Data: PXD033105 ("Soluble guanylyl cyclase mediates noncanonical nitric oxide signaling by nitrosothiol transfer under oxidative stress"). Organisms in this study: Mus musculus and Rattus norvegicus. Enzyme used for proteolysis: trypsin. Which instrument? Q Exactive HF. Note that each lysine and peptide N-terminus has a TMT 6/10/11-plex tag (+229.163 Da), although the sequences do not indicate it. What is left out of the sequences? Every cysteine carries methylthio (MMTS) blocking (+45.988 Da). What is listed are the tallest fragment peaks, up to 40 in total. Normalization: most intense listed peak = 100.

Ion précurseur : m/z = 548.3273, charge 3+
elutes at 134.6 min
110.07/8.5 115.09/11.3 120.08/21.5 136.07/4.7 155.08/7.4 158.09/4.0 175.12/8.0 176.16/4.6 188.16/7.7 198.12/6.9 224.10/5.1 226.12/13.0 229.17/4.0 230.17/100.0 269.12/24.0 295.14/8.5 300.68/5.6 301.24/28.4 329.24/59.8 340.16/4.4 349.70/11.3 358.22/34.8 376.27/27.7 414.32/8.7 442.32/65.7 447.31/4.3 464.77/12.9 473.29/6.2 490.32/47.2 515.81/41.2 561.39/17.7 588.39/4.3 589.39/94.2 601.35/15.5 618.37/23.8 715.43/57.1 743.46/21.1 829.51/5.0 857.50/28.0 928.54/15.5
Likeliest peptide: VLFPGNAPQNK
Certainty: very high
Runners-up: none close
PTMs: only the fixed ones
Chemical formula: C70[13C]8H125N17[15N]2O19
Error: -0.5 ppm
Share of listed intensity explained: 85%
Bonds covered: 9 of 10
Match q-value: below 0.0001
Measured neutral mass: 1641.960 Da
Residues whose order the peaks leave open: P4-G5
Peak labels: 376.27 y(1)+, 490.32 y(2)+, 618.37 y(3)+, 715.43 y(4)+, 358.22 y(4)++, 329.24 b(1)+, 442.32 b(2)+, 589.39 b(3)+, 743.46 b(5)+, 857.50 b(6)+, 928.54 b(7)+, 473.29 y(2)-NH3+, 601.35 y(3)-NH3+, 349.70 y(4)-NH3++, 301.24 a(1)+, 414.32 a(2)+, 561.39 a(3)+, 829.51 a(6)+, 155.08 internal-PG, 198.12 internal-PQ-CO, 226.12 internal-PQ, 269.12 internal-PGN, 340.16 internal-PQN, 120.08 F immonium, 230.17 whole tag